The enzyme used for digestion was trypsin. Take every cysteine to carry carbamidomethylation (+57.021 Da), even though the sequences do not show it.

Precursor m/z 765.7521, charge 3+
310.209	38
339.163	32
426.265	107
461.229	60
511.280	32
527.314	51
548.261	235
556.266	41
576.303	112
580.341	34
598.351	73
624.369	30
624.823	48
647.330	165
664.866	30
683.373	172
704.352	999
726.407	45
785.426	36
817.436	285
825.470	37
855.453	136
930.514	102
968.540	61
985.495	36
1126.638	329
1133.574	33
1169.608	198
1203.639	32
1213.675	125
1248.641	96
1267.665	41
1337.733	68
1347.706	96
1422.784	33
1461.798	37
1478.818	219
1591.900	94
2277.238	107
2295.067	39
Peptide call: AILQTAQELNSPVILGVSEGAGK (near certain)
Modifications: none
Precursor mass error: -6.0 ppm
Intensity explained: 80%
Bond coverage: 14 of 22
Explained peaks: {"y5": 461.229, "y6": 548.261, "y7": 647.330, "y8": 704.352, "y9": 817.436, "y10": 930.514, "y12": 1126.638, "y13": 1213.675, "y16(2+)": 785.426, "b4": 426.265, "b5": 527.314, "b6": 598.351, "b7": 726.407, "b8": 855.453, "b9": 968.540, "b11": 1169.608, "b14": 1478.818, "b15": 1591.900, "y15-H2O": 1422.784, "b6-H2O": 580.341, "b12-H2O": 1248.641, "b13-H2O": 1347.706, "b14-NH3": 1461.798, "int PVI": 310.209}